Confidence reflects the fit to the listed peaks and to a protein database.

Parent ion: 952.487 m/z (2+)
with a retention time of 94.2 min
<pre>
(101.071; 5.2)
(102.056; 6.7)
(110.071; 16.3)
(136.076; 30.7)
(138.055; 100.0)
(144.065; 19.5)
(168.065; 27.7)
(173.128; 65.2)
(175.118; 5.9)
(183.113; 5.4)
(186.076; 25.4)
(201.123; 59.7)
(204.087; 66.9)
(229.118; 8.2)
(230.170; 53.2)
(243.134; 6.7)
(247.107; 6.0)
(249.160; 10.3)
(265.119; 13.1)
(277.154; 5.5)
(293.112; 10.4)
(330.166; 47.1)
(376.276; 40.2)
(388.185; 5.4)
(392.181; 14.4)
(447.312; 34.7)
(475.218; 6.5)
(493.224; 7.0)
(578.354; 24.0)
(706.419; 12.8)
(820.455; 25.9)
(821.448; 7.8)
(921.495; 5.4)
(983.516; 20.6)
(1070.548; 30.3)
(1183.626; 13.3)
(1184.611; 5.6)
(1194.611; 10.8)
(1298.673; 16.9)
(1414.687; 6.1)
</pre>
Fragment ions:
m/z 101.071: imm(Q)
m/z 102.056: imm(E)
m/z 136.076: imm(Y)
m/z 173.128: a2
m/z 183.113: b2-H2O
m/z 201.123: b2
m/z 229.118: internal LD
m/z 230.170: cleaved tag
m/z 243.134: internal LE
m/z 249.160: internal YL-CO
m/z 265.119: internal EY-CO
m/z 277.154: internal YL
m/z 293.112: internal EY
m/z 330.166: b3
m/z 376.276: y1
m/z 392.181: internal YLD
m/z 447.312: y2
m/z 475.218: b4-H2O
m/z 493.224: b4
m/z 578.354: y3
m/z 706.419: y4
m/z 820.455: y5
m/z 983.516: y6
m/z 1070.548: y7
m/z 1183.626: y8
m/z 1298.673: y9
Proposed sequence: SLEYLDLSYNQMAK(tmt) (prob. 99%)
PTMs: a TMT 6/10/11-plex tag on K14
Molecular formula: C82[13C]4H135N18[15N]O27S
Theoretical neutral mass: 1902.9600 Da
Cleavages seen: 12 of 13
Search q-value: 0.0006
Species: Canis lupus

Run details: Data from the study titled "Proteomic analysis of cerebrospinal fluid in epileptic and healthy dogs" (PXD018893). The sample originates from Canis lupus familiaris. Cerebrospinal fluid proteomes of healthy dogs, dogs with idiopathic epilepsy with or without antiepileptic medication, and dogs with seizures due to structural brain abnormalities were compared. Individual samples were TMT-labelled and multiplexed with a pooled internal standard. Conditions of this sample: material: cerebrospinal fluid. Digestion: trypsin. The mass spectrometer used for acquisition was Q Exactive Plus.